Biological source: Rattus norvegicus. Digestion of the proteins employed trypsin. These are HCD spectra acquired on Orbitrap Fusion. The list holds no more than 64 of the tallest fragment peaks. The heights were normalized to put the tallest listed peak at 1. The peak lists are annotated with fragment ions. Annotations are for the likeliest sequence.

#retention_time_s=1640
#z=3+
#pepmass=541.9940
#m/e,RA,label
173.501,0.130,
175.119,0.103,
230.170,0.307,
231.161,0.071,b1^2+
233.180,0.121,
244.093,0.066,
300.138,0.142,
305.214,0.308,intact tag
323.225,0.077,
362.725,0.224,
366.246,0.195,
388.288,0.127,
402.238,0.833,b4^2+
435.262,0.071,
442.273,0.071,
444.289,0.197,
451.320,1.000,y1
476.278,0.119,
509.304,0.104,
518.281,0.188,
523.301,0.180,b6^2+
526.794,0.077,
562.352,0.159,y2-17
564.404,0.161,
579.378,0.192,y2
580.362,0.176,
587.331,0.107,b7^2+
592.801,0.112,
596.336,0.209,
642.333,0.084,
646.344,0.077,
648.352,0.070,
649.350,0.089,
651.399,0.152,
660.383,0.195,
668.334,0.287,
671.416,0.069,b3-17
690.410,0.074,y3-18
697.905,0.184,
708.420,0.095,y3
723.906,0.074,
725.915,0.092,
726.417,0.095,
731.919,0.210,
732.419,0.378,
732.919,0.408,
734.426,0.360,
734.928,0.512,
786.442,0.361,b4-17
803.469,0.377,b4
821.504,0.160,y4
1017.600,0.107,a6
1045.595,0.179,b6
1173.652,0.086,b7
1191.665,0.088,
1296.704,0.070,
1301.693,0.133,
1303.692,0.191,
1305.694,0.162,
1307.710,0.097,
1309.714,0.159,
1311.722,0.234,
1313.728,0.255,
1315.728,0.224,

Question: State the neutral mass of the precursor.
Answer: 1622.960 Da [(m/z − 1.00728) × 3].

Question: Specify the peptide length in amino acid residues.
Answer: 8 residues in total.

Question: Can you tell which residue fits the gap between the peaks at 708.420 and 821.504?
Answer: Difference 113.084, in line with leucine or isoleucine (L/I) (residue mass 113.084).

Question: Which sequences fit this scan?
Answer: [TMTpro]-RVQDLEQK[TMTpro], 0.99

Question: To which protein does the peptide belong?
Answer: Signal transducer and activator of transcription 3 (Stat3, P52631), residues 154 to 161.

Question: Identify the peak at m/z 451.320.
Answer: The signal at m/z 451.320 is annotated y1: the last residue (K), charge 1+.